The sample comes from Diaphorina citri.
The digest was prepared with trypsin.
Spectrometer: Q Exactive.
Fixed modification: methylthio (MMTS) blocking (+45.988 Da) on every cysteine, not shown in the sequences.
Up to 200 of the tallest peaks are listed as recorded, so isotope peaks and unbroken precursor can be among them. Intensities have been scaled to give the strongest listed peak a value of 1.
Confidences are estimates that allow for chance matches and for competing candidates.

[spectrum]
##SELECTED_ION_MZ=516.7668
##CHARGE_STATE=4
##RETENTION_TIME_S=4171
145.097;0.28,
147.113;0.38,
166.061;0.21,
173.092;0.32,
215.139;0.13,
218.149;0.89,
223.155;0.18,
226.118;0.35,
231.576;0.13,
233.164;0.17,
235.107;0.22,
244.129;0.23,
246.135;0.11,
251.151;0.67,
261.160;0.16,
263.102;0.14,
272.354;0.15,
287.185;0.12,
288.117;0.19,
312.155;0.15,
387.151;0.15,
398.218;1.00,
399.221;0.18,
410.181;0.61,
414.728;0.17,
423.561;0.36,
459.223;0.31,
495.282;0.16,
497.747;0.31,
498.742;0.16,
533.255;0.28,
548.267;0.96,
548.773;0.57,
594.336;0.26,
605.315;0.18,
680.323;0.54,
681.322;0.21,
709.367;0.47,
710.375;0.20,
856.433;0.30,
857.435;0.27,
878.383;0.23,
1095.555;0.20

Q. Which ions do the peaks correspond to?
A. int TA-CO = 145.097, y1 = 147.113, int TA = 173.092, int IT = 215.139, y2 = 218.149, a2 = 223.155, int FI-CO = 233.164, int DF-CO = 235.107, int DK = 244.129, b2 = 251.151, int FI = 261.160, int DF = 263.102, int TAD = 288.117, int PVD = 312.155, int AEDA = 387.151, b3 = 398.218, b3 M+1 = 399.221, int FPVD = 459.223, y9 2+ = 497.747, y5 = 533.255, y10 2+ = 548.267, y10 2+ M+1 = 548.773, b5 = 594.336, y16 3+ = 605.315, y6 = 680.323, y6 M+1 = 681.322, b6 = 709.367, b6 M+1 = 710.375, b7 = 856.433, b7 M+1 = 857.435

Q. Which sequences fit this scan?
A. LHFPVDFITADKFAEDAK - almost certain

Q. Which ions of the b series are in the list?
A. b2, b3, b5, b6 and b7.

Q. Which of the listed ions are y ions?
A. y1, y2, y5, y6, y9, y10 and y16.